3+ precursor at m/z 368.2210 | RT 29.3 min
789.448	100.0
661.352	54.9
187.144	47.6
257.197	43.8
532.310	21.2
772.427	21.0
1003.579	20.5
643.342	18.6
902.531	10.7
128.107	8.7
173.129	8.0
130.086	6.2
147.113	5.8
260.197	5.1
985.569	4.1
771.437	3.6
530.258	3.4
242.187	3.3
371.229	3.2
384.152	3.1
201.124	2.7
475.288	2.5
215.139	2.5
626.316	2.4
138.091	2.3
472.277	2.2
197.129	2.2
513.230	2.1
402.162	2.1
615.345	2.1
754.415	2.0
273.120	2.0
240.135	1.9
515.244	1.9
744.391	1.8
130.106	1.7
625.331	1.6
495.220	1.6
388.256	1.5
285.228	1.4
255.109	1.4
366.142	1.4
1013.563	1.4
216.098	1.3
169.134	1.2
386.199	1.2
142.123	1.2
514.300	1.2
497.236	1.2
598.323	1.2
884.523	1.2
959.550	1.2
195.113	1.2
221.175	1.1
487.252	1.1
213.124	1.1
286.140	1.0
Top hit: VTIKEGSQLK
Chance of being right: 99%
Alternative assignments: none found
Mods: none; Chemical formula: C48H87N13O16; Monoisotopic mass: 1101.6394 Da; Error: +1.6 ppm; Matched intensity: 79%; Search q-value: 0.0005; Protein's organism: Homo sapiens; Neutral mass: 1101.641 Da; Order not fixed by the main ion series: none
Assignments: y1-NH3+ (130.086), y1+ (147.113), a2+ (173.129), int. TI-CO (187.144), int. TI-H2O (197.129), b2+ (201.124), int. TI (215.139), int. SQ (216.098), y2-H2O+ (242.187), int. GSQ-H2O (255.109), y2+ (260.197), int. GSQ (273.120), y3-NH3+ (371.229), y3+ (388.256), int. EGSQ (402.162), int. TIKE (472.277), y4+ (475.288), y5-H2O+ (514.300), y5+ (532.310), y6-H2O+ (643.342), y6+ (661.352), y7-H2O+ (771.437), y7-NH3+ (772.427), y7+ (789.448), y8-H2O+ (884.523), y8+ (902.531), y9-H2O+ (985.569), y9+ (1003.579)

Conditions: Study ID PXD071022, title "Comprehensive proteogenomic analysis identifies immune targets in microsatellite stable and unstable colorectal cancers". The sample was taken from Homo sapiens. Conditions of this sample: material: primary tumor tissue (colon); clinical group: gastrointestinal stromal tumor; extract: HLA class I peptides (W6/32 immunoprecipitation). Sample preparation did not include digestion with a protease. MS/MS acquired on Orbitrap Ascend.